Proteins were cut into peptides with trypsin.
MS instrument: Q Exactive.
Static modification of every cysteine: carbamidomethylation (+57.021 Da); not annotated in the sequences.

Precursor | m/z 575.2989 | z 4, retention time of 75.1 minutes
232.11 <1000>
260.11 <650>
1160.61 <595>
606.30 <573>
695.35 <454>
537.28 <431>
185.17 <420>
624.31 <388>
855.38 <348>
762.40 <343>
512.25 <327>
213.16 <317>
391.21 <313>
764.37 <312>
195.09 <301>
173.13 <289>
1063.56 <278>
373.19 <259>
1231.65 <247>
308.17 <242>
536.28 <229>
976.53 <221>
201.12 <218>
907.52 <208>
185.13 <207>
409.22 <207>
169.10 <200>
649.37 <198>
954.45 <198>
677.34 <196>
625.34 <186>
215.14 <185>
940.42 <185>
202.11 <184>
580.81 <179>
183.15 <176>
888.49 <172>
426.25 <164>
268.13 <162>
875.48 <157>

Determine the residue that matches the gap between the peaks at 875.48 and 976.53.
With a residue mass of 101.05, threonine (T) matches the gap of 101.05.

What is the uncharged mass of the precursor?
The expression (m/z − 1.00728) × 4 evaluates to 2297.166 Da.

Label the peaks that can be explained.
y4 at 512.25 | y5 at 625.34 | y6 at 762.40 | y7 at 875.48 | y8 at 976.53 | y9 at 1063.56 | y10 at 1160.61 | y10++ at 580.81 | y11 at 1231.65 | b2 at 195.09 | b3 at 308.17 | b4 at 409.22 | b5 at 537.28 | b6 at 624.31 | b7 at 695.35 | b8 at 855.38 | b9 at 954.45 | y6-NH3++ at 373.19 | b4-H2O at 391.21 | b6-H2O at 606.30 | b7-H2O at 677.34 | int(AP) at 169.10 | int(IS-CO) at 173.13 | int(IA) at 185.13 | int(VI-CO) at 185.17 | int(IS) at 201.12 | int(VI) at 213.16 | int(LT) at 215.14 | int(CV-CO) at 232.11 | int(CV) at 260.11 | int(PSTLH) at 536.28 | int(PSTLHI) at 649.37

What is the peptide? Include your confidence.
HGLTQSACVIAPSTLHISFMK
Estimated confidence: almost certain

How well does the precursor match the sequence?
Error +0.2 ppm vs. calculated m/z 575.2988.

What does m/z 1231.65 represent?
At m/z 1231.65: y11, corresponding to the last 11 residues (APSTLHISFMK), charge 1+.

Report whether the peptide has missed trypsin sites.
Count: 0.